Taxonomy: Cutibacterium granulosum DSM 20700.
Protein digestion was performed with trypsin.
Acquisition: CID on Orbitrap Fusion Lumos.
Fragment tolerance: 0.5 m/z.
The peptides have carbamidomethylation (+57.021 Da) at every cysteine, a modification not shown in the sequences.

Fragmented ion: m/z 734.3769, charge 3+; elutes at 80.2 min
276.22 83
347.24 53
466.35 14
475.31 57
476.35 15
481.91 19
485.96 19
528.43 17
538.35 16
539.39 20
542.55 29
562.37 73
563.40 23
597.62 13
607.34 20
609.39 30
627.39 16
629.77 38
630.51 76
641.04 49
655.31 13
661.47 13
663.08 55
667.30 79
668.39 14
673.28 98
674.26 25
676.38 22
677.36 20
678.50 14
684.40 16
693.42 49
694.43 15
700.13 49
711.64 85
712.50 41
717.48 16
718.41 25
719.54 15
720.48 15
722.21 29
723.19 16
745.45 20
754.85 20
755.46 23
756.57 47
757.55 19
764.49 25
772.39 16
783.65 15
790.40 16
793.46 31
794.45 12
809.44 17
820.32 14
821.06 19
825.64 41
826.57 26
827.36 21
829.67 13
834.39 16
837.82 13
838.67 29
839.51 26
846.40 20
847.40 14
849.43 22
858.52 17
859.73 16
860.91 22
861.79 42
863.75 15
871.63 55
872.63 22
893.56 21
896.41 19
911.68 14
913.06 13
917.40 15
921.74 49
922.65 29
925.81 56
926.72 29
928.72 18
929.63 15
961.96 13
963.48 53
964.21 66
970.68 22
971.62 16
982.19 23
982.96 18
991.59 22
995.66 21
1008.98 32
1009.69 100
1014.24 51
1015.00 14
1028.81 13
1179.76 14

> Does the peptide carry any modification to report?
None to report.

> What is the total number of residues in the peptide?
Length: 21 residues.

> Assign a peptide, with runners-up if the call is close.
ALPAIDDLSIAVEEAMSQATR
Conf.: almost certain, 99%

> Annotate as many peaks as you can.
y2 276.22, y5 562.37, y4 475.31, y3 347.24, b19^2 963.48, b20^2 1014.24, y6 693.42, y19^2 1008.98, y7 764.49, b10-H2O 991.59, y6-NH3 676.38, y8 893.56, b15^2 754.85, b8 809.44, y6 iso1 694.43, y4 iso1 476.35, b5 466.35, b12 1179.76

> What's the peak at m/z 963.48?
The peak at m/z 963.48 belongs to b19^2, i.e. the first 19 residues (ALPAIDDLSIAVEEAMSQA), charge 2+.

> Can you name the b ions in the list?
b5, b8, b12, b15, b19 and b20.

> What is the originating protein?
Aerotaxis receptor Aer (H641_04578, U1GFM5), residues 328 to 348; the same sequence is also encoded elsewhere (other genes: 1).

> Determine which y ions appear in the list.
y2, y3, y4, y5, y6, y7, y8 and y19.